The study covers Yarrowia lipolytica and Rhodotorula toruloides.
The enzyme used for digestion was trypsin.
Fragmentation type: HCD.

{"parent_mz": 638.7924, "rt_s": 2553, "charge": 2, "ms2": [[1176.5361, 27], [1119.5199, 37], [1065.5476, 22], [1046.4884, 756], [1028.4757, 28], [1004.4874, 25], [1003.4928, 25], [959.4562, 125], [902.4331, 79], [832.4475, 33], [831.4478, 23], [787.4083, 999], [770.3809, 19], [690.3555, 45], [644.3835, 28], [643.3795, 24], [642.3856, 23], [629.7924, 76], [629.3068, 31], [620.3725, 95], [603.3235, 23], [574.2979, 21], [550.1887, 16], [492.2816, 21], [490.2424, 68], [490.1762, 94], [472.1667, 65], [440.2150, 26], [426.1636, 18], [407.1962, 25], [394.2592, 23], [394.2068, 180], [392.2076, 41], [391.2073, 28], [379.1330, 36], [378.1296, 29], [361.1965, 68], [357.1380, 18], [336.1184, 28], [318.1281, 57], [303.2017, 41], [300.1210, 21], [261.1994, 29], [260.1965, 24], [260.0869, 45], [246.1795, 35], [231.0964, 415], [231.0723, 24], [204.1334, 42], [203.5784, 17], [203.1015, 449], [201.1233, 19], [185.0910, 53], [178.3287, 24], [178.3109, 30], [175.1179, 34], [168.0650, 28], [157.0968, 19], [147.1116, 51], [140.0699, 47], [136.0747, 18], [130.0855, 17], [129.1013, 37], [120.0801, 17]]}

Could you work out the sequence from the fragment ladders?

Precursor m/z 638.7924 at 2+ works out to 1275.570 Da neutral mass.

y ions: C-terminus first, starting mass water plus a proton (19.018):
y1 175.1179: +156.1001 = R
y2 361.1965: +186.0786 = W
y3 490.2424: +129.0459 = E
y4 603.3235: +113.0811 = L/I
y5 690.3555: +87.0320 = S
y6 787.4083: +97.0528 = P
y7 902.4331: +115.0248 = D
y8 959.4562: +57.0231 = G
y9 1046.4884: +87.0322 = S
From the last y ion to the whole peptide (MH+): 230.09 = perhaps E + T, or M + V (order unknown)

b series, N-terminal end first, starting from the mass of a proton (1.007):
b2 231.0964: +230.0891 = perhaps E + T, or M + V (order unknown)
b3 318.1281: +87.0317 = S
b5 490.1762: +172.0481 = perhaps D + G (order unknown)

From these steps alone: [230.0891 Da]SGDPSLEWR. L is written for L/I.

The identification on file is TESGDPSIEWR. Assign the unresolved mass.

- TE: calculated 230.090, observed 230.0891
Peptide mass: 1275.573 Da (calculated).

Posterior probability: 0.99
Ions assigned:
| m/z | ion |
|---|---|
| 157.0968 | int PS-CO |
| 175.1179 | y1+ |
| 185.0910 | int PS |
| 201.1233 | int SI |
| 203.1015 | a2+ |
| 231.0964 | b2+ |
| 260.0869 | int SGD |
| 300.1210 | b3-H2O+ |
| 318.1281 | b3+ |
| 357.1380 | b4-H2O+ |
| 361.1965 | y2+ |
| 394.2068 | y6++ |
| 472.1667 | b5-H2O+ |
| 490.1762 | b5+ |
| 490.2424 | y3+ |
| 603.3235 | y4+ |
| 629.7924 | precursor-H2O++ |
| 690.3555 | y5+ |
| 770.3809 | y6-NH3+ |
| 787.4083 | y6+ |
| 902.4331 | y7+ |
| 959.4562 | y8+ |
| 1028.4757 | y9-H2O+ |
| 1046.4884 | y9+ |